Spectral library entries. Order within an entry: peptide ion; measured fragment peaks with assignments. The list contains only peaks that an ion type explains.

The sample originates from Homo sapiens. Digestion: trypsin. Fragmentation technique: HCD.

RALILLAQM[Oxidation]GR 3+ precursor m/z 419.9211
157.13 / 5 [int. AL-CO];
175.12 / 5 [y(1)];
185.13 / 4 [int. AL];
200.10 / 3 [int. AQ];
232.14 / 8 [y(2)];
254.12 / 3 [y(4)^2];
289.64 / 5 [y(5)^2];
313.24 / 3 [a(3)];
315.18 / 8 [y(3)-CH4SO];
341.23 / 15 [b(3)];
346.18 / 3 [y(6)^2];
379.18 / 13 [y(3)];
426.32 / 18 [a(4)];
443.24 / 22 [y(4)-CH4SO];
454.31 / 67 [b(4)];
490.21 / 4 [y(4)-NH3];
507.24 / 27 [y(4)];
514.27 / 51 [y(5)-CH4SO];
539.40 / 27 [a(5)];
567.40 / 100 [b(5)];
578.27 / 46 [y(5)];
627.36 / 19 [y(6)-CH4SO];
652.49 / 11 [a(6)];
680.48 / 25 [b(6)];
691.35 / 16 [y(6)];
751.52 / 4 [b(7)]
Confidence: 99%